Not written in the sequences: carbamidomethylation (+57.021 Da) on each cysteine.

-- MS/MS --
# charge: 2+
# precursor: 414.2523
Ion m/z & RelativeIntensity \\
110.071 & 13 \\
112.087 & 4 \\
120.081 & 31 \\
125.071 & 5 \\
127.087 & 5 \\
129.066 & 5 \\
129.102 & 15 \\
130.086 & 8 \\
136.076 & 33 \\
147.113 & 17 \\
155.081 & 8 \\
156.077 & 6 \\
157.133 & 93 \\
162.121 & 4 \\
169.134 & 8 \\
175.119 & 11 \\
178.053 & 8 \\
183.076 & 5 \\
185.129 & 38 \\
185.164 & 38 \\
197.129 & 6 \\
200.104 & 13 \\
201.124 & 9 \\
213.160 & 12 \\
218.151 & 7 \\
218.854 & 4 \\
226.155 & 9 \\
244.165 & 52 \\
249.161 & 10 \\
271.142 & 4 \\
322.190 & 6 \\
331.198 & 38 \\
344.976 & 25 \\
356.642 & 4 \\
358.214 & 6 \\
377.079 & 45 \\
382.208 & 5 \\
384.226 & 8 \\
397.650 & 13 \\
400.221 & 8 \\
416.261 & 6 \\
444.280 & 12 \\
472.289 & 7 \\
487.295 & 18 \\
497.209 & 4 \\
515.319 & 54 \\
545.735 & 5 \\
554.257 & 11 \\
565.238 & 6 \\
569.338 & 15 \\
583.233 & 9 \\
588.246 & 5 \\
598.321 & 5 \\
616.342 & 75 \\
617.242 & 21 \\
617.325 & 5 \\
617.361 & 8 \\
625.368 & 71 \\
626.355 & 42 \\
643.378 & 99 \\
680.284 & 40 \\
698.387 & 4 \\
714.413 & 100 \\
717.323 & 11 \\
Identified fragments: 714.413 -> y7; 643.378 -> y6; 157.133 -> a2; 625.368 -> y6-H2O; 515.319 -> y5; 244.165 -> y2; 626.355 -> y6-NH3; 185.129 -> b2; 331.198 -> y3; 147.113 -> y1; 129.102 -> y1-H2O; 200.104 -> internal-AQ; 444.280 -> y4; 249.161 -> y5-H2O^2; 201.124 -> internal-LS; 226.155 -> y2-H2O; 384.226 -> b4; 130.086 -> y1-NH3; 400.221 -> internal-QALS; 322.190 -> y6^2; 271.142 -> internal-AQA
Peptide call: LAQALSPK (confidence 0.99)
Mods: none
Chemical formula: C37H66N10O11
Calculated mass: 826.4913 Da
Mass error: -1.5 ppm
Explained intensity: 55%
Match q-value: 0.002
Protein match: Constitutive coactivator of PPAR-gamma-like protein 1 (FAM120A, Q9NZB2)
Order not fixed by the main ion series: none

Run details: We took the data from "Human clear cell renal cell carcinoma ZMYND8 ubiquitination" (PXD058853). The sample is from Homo sapiens. Recorded for this sample: strain: HEK293T; material: cell lysate immunoprecipitate; genotype: overexpression of tagged ZMYND8, ubiquitin and SPOP. Proteins were cut into peptides with trypsin. Instrument = LTQ Orbitrap Elite. These are deconvoluted peaks, so an ion of higher charge, the precursor included, can appear at its 1+ m/z.